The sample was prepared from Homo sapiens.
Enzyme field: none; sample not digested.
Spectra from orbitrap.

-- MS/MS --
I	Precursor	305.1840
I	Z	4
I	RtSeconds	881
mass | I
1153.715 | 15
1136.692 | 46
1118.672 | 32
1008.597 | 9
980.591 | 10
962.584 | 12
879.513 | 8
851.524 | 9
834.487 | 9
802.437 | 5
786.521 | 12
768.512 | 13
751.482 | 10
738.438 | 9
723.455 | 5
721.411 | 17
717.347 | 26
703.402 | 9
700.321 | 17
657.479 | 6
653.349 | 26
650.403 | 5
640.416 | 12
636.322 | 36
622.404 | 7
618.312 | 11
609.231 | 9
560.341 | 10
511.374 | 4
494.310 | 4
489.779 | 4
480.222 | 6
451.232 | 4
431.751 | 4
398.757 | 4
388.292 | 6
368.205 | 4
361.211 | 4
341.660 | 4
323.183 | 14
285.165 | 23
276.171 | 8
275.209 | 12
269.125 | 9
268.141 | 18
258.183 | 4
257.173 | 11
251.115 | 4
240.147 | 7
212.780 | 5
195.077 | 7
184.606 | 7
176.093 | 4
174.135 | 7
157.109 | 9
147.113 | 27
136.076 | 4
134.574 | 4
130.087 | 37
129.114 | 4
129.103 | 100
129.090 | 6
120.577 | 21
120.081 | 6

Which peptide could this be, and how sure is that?
RQM(+15.99)ERILKK [firm]

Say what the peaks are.
147.113 → y1 +K
275.209 → y2 +K
388.292 → y3 +L
657.479 → y5 +RI
786.521 → y6 +E
285.165 → b2 +RQ
717.347 → b5 +M(+15.99)ER
129.103 → y1-18
130.087 → y1-17
258.183 → y2-17
768.512 → y6-18
268.141 → b2-17
134.574 → b2-17^2
368.205 → b3-64
653.349 → b5-64
700.321 → b5-17
879.513 → b7-64
129.114 → a1
257.173 → a2
511.374 → int. RILK

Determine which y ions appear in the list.
y1, y2, y3, y5 and y6.

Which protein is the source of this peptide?
Protein FAM32A (FAM32A, Q9Y421), residues 72 to 80.

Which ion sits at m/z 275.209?
The peak at m/z 275.209 is the ion y2, which here means the last 2 residues (KK), charge 1+.

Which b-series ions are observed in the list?
b2 and b5.